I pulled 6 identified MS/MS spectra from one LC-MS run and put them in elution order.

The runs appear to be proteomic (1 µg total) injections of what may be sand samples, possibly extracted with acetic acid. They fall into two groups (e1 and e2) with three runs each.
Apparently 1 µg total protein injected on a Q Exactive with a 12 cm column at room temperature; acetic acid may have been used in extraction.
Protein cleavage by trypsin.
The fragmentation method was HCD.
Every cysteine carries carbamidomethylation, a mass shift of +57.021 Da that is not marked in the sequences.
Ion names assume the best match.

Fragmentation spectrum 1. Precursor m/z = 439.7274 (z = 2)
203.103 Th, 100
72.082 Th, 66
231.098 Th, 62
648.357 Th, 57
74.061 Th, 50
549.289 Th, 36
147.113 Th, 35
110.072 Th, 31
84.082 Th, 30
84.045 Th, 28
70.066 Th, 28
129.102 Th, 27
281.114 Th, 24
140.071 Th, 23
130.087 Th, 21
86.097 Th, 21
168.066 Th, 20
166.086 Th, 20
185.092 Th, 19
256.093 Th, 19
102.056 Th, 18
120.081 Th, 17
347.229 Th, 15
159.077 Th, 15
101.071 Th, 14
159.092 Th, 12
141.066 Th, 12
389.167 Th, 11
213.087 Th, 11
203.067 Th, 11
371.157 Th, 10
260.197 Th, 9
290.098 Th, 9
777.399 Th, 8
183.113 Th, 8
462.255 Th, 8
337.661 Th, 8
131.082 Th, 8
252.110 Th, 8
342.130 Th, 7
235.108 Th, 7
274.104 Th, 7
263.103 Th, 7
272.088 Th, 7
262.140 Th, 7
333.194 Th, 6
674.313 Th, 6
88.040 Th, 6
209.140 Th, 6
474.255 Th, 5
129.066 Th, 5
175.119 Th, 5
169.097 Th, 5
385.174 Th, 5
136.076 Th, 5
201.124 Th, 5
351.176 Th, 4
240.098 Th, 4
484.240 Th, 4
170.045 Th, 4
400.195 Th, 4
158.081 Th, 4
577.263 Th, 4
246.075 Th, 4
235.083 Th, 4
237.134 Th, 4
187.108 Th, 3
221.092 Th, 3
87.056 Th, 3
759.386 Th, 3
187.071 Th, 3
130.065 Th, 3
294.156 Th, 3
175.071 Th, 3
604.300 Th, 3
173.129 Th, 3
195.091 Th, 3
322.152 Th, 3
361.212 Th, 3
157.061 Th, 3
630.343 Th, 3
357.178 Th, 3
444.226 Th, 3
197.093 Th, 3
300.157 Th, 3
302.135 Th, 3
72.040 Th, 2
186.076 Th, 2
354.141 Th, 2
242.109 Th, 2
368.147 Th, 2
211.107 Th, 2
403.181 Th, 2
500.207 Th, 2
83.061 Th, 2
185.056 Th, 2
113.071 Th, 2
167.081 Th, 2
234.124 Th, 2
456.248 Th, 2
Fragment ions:
203.103 → a2
72.082 → Imm-V
231.098 → b2
648.357 → y6
74.061 → a1
549.289 → y5
147.113 → y1
84.082 → Imm-K-NH3
84.045 → Imm-E-H2O
129.102 → y1-H2O
130.087 → y1-NH3
86.097 → Imm-L/I
102.056 → Imm-E
347.229 → y3
389.167 → internal VSDS
213.087 → b2-H2O
203.067 → internal SD
260.197 → y2
290.098 → internal SDS
777.399 → y7
183.113 → internal SI-H2O
462.255 → y4
272.088 → internal SDS-H2O
88.040 → Imm-D
169.097 → internal VS-H2O
201.124 → internal SI
187.108 → internal VS
759.386 → y7-H2O
175.071 → internal SD-CO
173.129 → internal SI-CO
630.343 → y6-H2O
302.135 → internal VSD
403.181 → internal SDSI
185.056 → internal SD-H2O
Possible identities:
* TEVSDSIK (confident)
Modifications: none
Order not fixed by the main ion series: none

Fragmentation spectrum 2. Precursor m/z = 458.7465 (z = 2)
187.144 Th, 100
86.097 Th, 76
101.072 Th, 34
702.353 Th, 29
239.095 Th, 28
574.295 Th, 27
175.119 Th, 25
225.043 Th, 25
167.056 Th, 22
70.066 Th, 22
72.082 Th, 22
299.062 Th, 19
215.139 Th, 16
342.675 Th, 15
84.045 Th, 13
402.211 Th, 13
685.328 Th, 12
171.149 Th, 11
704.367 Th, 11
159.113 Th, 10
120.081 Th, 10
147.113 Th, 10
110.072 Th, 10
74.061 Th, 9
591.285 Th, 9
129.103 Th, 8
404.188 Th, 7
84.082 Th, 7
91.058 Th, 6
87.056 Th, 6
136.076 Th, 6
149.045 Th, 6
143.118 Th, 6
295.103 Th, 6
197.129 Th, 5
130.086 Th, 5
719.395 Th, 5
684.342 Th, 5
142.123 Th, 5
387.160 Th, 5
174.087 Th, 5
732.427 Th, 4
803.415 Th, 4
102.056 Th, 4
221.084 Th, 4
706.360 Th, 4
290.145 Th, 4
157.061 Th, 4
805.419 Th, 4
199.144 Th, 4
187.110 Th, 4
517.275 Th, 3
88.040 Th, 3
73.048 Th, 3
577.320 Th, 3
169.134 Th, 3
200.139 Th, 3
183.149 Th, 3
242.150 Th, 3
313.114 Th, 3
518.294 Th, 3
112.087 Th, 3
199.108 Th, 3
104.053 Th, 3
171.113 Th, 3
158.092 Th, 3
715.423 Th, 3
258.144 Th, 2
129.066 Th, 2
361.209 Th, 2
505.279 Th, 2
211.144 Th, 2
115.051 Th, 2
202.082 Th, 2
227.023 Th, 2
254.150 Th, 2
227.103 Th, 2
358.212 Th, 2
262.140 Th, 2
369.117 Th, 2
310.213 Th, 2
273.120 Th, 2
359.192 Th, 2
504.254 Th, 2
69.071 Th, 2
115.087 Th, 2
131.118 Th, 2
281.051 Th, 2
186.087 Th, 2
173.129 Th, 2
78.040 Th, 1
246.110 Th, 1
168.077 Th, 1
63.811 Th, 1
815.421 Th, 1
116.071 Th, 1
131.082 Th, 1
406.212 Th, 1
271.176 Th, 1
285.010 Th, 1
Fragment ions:
187.144 → a2
86.097 → Imm-L/I
101.072 → Imm-Q
702.353 → y6
574.295 → y5
175.119 → y1
215.139 → b2
342.675 → y6-H2O++
84.045 → Imm-Q-NH3
685.328 → y6-NH3
74.061 → a1
404.188 → y3
87.056 → Imm-N
143.118 → internal GL-CO
197.129 → b2-H2O
684.342 → y6-H2O
387.160 → y3-NH3
290.145 → y2
517.275 → y4
88.040 → Imm-D
242.150 → internal LQ
112.087 → Imm-R-NH3
171.113 → internal GL
158.092 → y1-NH3
273.120 → y2-NH3
186.087 → internal QG
Possible identities:
* TLQGLNDR (confident)
Modifications: none
Order not fixed by the main ion series: T1-L2

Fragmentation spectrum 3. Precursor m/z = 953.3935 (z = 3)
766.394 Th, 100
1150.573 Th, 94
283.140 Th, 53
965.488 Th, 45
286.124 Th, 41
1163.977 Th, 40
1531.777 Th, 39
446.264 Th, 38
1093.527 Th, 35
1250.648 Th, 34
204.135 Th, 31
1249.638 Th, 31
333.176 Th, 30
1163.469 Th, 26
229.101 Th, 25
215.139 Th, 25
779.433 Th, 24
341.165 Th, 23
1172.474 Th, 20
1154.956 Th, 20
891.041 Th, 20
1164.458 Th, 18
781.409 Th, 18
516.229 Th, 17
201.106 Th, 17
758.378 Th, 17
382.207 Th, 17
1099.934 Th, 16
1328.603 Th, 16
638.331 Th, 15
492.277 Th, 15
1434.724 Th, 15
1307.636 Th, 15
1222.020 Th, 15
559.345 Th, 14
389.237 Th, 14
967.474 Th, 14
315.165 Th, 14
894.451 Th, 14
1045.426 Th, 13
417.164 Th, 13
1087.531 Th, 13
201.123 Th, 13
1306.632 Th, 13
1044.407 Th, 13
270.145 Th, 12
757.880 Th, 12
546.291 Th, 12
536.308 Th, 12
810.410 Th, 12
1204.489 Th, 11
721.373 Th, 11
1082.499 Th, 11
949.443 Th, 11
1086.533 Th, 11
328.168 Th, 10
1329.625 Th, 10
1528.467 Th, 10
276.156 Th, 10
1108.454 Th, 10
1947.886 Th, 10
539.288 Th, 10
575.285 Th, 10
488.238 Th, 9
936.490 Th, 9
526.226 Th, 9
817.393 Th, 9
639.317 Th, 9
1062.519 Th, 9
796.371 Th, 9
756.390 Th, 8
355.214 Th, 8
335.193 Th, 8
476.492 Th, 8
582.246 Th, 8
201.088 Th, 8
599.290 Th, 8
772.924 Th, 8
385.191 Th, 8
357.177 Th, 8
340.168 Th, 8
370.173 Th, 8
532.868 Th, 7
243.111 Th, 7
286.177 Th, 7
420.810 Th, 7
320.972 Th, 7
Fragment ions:
286.124 → b3
1163.977 → y20-NH3++ 13C
1163.469 → y20-NH3++
781.409 → y7
516.229 → b5
382.207 → y7-H2O++
389.237 → y3
967.474 → y9
417.164 → b4
536.308 → y4
276.156 → y2
488.238 → a5
Possible identities:
* MGPMVQQMQSHCDSCNGEGSTFLEK (fairly confident)
Modifications: only the fixed ones
Order not fixed by the main ion series: M1-P3, Q6-N16, G17-E18, G19-T21, E24-K25

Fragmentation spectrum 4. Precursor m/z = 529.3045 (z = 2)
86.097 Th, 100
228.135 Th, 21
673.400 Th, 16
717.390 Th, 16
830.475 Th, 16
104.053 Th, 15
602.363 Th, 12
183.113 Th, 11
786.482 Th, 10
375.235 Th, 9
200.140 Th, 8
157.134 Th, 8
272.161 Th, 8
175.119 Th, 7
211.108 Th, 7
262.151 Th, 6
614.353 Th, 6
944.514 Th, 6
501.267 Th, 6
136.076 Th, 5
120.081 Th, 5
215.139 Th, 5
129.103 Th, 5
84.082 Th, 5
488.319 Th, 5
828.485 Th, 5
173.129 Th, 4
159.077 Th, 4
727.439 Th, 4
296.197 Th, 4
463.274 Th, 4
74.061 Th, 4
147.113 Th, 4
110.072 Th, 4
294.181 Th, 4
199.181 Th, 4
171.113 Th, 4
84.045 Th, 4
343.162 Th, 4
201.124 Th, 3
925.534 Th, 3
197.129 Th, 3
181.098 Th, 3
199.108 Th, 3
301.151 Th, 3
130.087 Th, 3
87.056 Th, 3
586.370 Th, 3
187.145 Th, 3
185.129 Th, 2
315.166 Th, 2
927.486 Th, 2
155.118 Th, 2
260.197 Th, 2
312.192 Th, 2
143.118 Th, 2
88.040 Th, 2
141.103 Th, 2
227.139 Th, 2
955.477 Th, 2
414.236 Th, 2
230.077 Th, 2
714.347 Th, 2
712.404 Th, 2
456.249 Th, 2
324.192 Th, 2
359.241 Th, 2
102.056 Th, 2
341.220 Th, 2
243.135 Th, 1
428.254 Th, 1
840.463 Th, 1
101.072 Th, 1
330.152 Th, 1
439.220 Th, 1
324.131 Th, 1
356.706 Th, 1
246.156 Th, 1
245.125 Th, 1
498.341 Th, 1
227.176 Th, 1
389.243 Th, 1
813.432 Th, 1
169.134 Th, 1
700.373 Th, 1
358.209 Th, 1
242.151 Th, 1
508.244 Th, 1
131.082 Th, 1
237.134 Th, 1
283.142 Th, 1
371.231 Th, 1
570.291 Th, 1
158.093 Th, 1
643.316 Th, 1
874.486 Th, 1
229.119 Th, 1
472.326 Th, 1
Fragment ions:
86.097 → Imm-L/I
228.135 → b2
717.390 → y6
830.475 → y7
602.363 → y5
183.113 → internal IS-H2O
375.235 → y3
200.140 → a2
175.119 → y1
211.108 → b2-NH3
262.151 → y2
944.514 → y8
488.319 → y4
173.129 → internal IS-CO
199.181 → internal II-CO
343.162 → internal NLD
201.124 → internal IS
87.056 → Imm-N
927.486 → y8-NH3
88.040 → Imm-D
230.077 → internal DN
456.249 → b4
324.192 → b3-NH3
341.220 → b3
428.254 → a4
439.220 → b4-NH3
245.125 → y2-NH3
227.176 → internal II
358.209 → y3-NH3
570.291 → b5
158.093 → y1-NH3
229.119 → internal LD
Possible identities:
* LNLDNIISR (confident)
Modifications: none
Order not fixed by the main ion series: none

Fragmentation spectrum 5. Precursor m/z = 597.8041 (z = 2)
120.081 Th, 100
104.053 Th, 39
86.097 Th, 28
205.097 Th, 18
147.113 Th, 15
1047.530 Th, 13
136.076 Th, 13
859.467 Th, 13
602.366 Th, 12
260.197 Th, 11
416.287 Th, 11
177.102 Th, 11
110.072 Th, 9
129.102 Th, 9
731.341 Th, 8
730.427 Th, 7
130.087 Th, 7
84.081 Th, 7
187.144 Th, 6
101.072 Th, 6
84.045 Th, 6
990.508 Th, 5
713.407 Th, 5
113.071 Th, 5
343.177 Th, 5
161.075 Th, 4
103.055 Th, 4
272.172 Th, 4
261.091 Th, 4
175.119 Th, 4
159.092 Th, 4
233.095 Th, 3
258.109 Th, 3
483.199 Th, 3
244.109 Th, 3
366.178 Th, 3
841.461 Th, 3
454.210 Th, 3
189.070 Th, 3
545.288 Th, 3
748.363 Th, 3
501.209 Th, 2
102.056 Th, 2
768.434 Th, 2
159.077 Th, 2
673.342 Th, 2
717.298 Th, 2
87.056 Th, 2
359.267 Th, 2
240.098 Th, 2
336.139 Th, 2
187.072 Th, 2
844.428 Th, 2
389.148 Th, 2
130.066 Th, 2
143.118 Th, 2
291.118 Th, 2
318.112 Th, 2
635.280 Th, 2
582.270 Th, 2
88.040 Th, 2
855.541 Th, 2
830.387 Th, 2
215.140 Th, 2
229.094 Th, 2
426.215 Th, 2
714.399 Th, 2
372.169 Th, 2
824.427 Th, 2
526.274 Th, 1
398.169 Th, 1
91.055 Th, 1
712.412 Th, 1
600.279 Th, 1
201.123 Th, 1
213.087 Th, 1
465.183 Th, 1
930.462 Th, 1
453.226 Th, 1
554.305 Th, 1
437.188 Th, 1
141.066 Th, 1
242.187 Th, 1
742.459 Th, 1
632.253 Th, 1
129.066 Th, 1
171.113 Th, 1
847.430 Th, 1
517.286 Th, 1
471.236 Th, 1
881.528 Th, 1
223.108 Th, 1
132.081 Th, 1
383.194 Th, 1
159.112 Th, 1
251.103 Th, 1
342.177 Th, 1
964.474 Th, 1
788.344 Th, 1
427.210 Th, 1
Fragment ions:
120.081 → Imm-F
104.053 → Imm-M
86.097 → Imm-L/I
205.097 → b2
147.113 → y1
1047.530 → y9
859.467 → y7
602.366 → y5
260.197 → y2
416.287 → y4
177.102 → a2
129.102 → y1-H2O
730.427 → y6
130.087 → y1-NH3
84.081 → Imm-K-NH3
101.072 → Imm-Q
84.045 → Imm-E-H2O
990.508 → y8
343.177 → internal WGV
161.075 → internal GM-CO
261.091 → internal ME
159.092 → Imm-W
233.095 → internal ME-CO
258.109 → internal EQ
244.109 → internal WG
841.461 → y7-H2O
189.070 → internal GM
501.209 → internal EQWG
102.056 → Imm-E
359.267 → y3
240.098 → internal EQ-H2O
336.139 → b3
389.148 → internal MEQ
318.112 → internal GME
372.169 → internal QWG
465.183 → b4
437.188 → a4
242.187 → y2-H2O
471.236 → internal QWGV
Possible identities:
* FGMEQWGVLK (confident)
Modifications: none
Order not fixed by the main ion series: none
Probably co-isolated: HMFTAELYQFVHDR (3+, m/z 598.62): y1 175.119, y4 526.274, y5 673.342, b6 717.298, b7 830.387

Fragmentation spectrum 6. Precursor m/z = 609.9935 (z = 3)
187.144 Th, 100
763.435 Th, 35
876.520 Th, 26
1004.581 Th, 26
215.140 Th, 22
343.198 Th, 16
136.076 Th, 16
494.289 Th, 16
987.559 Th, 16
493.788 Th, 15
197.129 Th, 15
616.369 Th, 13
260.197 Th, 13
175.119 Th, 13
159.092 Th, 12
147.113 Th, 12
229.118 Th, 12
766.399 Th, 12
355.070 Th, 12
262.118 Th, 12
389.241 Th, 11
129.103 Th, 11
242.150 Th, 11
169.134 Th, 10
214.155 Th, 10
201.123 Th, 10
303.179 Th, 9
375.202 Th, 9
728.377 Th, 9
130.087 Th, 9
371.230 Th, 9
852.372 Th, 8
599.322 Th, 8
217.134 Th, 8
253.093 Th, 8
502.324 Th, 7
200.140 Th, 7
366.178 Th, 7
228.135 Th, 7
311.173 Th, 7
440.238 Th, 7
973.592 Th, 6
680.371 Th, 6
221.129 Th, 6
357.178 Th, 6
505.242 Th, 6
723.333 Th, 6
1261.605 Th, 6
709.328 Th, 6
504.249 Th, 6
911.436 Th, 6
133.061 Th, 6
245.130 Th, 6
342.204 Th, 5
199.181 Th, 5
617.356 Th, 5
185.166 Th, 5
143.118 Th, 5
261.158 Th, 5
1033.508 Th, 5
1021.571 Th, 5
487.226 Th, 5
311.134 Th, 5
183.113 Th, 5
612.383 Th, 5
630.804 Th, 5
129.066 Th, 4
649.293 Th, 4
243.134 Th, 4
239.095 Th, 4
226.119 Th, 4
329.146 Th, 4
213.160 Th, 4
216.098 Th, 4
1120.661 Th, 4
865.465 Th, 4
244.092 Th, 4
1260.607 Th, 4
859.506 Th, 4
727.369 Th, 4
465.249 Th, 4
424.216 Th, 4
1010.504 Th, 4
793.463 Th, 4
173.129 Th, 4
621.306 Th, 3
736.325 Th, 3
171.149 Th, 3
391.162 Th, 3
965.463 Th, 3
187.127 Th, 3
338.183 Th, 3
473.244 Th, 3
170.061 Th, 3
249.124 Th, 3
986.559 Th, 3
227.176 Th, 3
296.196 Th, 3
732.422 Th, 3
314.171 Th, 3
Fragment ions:
136.076 → Imm-Y
175.119 → y1
229.118 → b2
201.123 → a2
303.179 → y2
440.238 → y3
1261.605 → y10 13C
911.436 → y7
342.204 → b3
630.804 → y10++
1260.607 → y10
1010.504 → y8
Possible identities:
* IDLLISYVQEVDHQR (fairly confident)
Modifications: none
Order not fixed by the main ion series: I1-D2, S6-Y7, Q9-D12